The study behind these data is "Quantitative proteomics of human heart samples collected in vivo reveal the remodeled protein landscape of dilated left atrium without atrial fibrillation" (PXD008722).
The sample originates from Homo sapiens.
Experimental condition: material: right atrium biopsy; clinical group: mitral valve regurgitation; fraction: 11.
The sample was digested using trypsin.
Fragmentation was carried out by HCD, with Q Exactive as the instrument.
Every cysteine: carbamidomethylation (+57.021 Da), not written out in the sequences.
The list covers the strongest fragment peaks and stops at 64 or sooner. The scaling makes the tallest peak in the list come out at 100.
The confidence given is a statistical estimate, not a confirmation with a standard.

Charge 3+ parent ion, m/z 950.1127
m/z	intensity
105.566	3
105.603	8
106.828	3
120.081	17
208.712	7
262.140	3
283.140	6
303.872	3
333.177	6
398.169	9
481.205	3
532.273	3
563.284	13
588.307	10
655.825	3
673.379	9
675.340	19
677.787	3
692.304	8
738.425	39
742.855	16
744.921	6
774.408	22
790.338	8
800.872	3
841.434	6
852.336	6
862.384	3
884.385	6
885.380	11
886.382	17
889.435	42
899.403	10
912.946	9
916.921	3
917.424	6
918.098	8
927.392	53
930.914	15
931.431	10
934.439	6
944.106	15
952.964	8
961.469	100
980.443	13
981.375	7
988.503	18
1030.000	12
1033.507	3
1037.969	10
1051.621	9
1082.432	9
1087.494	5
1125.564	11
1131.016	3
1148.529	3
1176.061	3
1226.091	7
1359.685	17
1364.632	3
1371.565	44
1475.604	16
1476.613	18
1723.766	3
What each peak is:
mz,ion
588.31,y5
675.34,y6 +S
774.41,y7 +V
889.44,y8 +D
988.50,y9 +V
1125.56,y10 +H
563.28,y10^2
655.83,y12^2 +GQ
742.86,y14^2 +SS
912.95,y17^2 +PKD
961.47,y18^2 +P
1030.00,y19^2 +H
1226.09,y22^2 +TYQ
283.14,b3 +PGQ
398.17,b4 +D
790.34,b7 +TYQ
927.39,b8 +H
1364.63,b12
1723.77,b16
862.38,b16^2
930.91,b17^2 +H
980.44,b18^2 +V
1037.97,b19^2 +D
1087.49,b20^2 +V
1131.02,b21^2 +S
952.96,y18-NH3^2
481.21,b5-H2O
899.40,a8
944.11,precursor-H2O^3
Candidates, best first:
1. PGQDTYQHPPKDSSGQHVDVSPTSQR	99%
Modifications: none
Calculated monoisotopic mass: 2847.3172 Da
Precursor error: -0.3 ppm
Intensity explained: 58%
Bonds covered: 13 of 25
Measured neutral mass: 2847.316 Da
Residues whose order the peaks leave open: P1-Q3, T5-Q7, P10-D12, G15-Q16, P22-R26